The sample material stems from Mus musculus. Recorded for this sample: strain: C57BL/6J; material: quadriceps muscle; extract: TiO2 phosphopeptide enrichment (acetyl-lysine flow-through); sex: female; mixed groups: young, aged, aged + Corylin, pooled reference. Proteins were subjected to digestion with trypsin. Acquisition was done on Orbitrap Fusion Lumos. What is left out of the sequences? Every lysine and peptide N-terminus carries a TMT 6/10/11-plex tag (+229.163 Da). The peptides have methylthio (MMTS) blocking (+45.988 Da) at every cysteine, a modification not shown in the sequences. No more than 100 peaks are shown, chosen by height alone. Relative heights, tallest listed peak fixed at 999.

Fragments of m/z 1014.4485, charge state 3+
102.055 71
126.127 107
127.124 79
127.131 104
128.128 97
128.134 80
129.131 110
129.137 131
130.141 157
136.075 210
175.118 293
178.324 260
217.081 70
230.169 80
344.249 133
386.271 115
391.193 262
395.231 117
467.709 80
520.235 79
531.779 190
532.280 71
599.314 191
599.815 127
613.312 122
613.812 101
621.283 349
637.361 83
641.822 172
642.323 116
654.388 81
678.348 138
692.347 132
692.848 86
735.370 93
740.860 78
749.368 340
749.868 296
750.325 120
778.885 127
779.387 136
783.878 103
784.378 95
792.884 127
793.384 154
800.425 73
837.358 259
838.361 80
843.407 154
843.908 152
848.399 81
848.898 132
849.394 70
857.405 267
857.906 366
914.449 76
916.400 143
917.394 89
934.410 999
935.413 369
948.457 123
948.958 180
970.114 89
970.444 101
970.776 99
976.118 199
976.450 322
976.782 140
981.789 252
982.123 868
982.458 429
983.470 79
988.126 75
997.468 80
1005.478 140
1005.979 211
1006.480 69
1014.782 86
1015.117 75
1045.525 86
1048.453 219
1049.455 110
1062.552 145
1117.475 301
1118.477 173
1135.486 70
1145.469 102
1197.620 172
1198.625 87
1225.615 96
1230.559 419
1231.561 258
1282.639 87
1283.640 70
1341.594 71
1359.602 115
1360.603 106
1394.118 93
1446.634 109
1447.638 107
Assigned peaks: 175.118: y1; 391.193: y3; 520.235: y4; 621.283: y5; 750.325: y6; 837.358: y7; 934.410: y8; 467.709: y8^2; 1048.453: y9; 386.271: b1; 654.388: b4; 1062.552: b8; 531.779: b8^2; 1225.615: b9; 613.312: b9^2; 1282.639: b10; 641.822: b10^2; 692.347: b11^2; 749.368: b12^2; 792.884: b13^2; 857.405: b14^2; 916.400: y8-18; 1117.475: y10-98; 1230.559: y11-98; 1359.602: y12-98; 1446.634: y13-98; 637.361: b4-17; 800.425: b5-17; 1045.525: b8-17; 740.860: b12-17^2; 783.878: b13-18^2; 848.399: b14-18^2; 848.898: b14-17^2; 948.457: b16-98^2; 1005.478: b17-98^2; 1197.620: a9; 981.789: precursor-98^3; 217.081: internal SE; 102.055: imm(E); 136.075: imm(Y); 230.169: cleaved tag; 126.127: tag reporter; 127.124: tag reporter; 127.131: tag reporter; 128.128: tag reporter; 128.134: tag reporter; 129.131: tag reporter; 129.137: tag reporter; 130.141: tag reporter; 532.280: b8^2 M+1; 613.812: b9^2 M+1; 642.323: b10^2 M+1; 692.848: b11^2 M+1; 749.868: b12^2 M+1; 784.378: b13-18^2 M+1; 793.384: b13^2 M+1; 838.361: y7 M+1; 849.394: b14-17^2 M+1; 857.906: b14^2 M+1; 935.413: y8 M+1; 948.958: b16-98^2 M+1; 1005.979: b17-98^2 M+1; 1006.480: b17-98^2 M+2; 1049.455: y9 M+1; 1118.477: y10-98 M+1; 1198.625: a9 M+1; 1231.561: y11-98 M+1; 1283.640: b10 M+1; 1360.603: y12-98 M+1; 1447.638: y13-98 M+1
Proposed sequence: RGPNYTSGYGTNSELS[Phospho]NPSETESER
ID confidence: 99%
Modifications: phosphorylation on S16 | From protein: RNA-binding protein FXR1 (Fxr1, Q61584) | Organism: Mus musculus